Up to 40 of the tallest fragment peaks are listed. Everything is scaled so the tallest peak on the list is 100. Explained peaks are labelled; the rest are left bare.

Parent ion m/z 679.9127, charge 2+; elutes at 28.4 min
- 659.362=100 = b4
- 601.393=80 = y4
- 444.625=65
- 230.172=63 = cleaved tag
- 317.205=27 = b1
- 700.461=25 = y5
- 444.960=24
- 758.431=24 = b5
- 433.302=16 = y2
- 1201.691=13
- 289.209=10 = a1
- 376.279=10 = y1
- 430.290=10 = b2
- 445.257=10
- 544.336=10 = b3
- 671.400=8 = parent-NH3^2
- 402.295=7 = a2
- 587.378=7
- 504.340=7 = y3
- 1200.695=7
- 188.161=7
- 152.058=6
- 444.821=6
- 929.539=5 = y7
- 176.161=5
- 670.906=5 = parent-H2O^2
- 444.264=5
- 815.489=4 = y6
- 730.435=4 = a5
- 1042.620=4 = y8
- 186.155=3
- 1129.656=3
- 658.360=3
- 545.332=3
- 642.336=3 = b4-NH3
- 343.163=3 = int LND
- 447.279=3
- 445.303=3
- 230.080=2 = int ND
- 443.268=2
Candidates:
1. [TMT6plex]-SLNDVPAGK[TMT6plex] (prob. 0.99)
Modifications: a TMT 6/10/11-plex tag on the N-terminus and a TMT 6/10/11-plex tag on K9
Molecular formula: C54[13C]8H105N13[15N]2O18
Calculated monoisotopic mass: 1357.7971 Da
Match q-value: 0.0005

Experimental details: A single TMT-labelled proteomics run of an Erwinia sample, apparently testing acquisition settings (Top10 HCD, isolation width 2, stepped collision energy 45, 60 min gradient). The proteins were cleaved with trypsin. Peptide fragmentation: HCD.